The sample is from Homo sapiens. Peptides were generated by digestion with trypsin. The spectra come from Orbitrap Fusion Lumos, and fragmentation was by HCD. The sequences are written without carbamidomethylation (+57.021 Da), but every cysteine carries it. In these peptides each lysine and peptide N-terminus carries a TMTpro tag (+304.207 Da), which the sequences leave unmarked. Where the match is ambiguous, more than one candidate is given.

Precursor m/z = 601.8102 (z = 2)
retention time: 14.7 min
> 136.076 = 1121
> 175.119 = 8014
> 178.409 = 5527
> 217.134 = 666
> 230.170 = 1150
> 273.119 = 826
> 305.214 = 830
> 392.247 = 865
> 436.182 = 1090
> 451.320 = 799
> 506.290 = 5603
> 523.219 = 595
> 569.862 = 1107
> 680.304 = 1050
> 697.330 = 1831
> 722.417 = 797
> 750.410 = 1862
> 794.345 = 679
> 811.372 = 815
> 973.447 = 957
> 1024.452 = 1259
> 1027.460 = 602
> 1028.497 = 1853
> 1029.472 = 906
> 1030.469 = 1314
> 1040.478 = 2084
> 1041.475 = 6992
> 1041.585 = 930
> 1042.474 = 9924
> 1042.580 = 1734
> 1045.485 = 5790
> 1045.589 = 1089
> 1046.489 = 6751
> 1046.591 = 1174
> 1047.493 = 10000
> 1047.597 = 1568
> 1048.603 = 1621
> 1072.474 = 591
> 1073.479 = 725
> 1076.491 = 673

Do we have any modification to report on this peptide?
No.

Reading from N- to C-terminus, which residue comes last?
It is arginine (R).

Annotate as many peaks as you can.
- 175.119: y1
- 506.290: b2
- 750.410: b4
- 1028.497: b6
- 697.330: y5
- 136.076: imm(Y)
- 436.182: y3-NH3
- 680.304: y5-NH3
- 392.247: b1
- 305.214: whole tag
- 273.119: y2-NH3
- 811.372: y6
- 722.417: a4
- 794.345: y6-NH3
- 523.219: int PFYD

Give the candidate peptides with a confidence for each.
SNPFYDR (probable, 95%)